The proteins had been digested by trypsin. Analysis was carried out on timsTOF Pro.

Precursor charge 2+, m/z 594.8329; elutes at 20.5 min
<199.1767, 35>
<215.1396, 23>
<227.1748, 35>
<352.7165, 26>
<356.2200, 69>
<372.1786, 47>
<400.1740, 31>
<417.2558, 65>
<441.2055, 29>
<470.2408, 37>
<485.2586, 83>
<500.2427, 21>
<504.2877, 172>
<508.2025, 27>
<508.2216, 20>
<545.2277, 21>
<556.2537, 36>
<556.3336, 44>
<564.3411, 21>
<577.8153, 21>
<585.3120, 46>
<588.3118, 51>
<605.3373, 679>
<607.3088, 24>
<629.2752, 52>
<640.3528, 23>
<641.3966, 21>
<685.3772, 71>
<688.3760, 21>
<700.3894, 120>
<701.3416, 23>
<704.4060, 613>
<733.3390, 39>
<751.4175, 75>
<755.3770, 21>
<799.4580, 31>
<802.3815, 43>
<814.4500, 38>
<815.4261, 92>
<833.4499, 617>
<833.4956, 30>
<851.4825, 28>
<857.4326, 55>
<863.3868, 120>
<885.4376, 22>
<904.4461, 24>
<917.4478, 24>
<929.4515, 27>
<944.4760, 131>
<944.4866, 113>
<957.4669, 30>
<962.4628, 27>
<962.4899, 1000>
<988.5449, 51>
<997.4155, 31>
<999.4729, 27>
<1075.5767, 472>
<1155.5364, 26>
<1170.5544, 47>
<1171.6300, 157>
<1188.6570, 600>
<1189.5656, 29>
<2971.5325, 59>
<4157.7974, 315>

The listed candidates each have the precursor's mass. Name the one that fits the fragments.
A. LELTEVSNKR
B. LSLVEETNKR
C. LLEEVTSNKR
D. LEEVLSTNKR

C, i.e. LLEEVTSNKR.

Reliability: 0.99
Ion assignments: y3 +NKR (417.2558), y4 +S (504.2877), y5 +T (605.3373), y6 +V (704.4060), y7 +E (833.4499), y8 +E (962.4899), y9 +L (1075.5767), b2 +LL (227.1748), b3 +E (356.2200), b4 +E (485.2586), b6 +VT (685.3772), y5-NH3 (588.3118), y7-H2O (815.4261), y8-H2O (944.4760), a2 (199.1767), parent (1188.6570), int LEE (372.1786)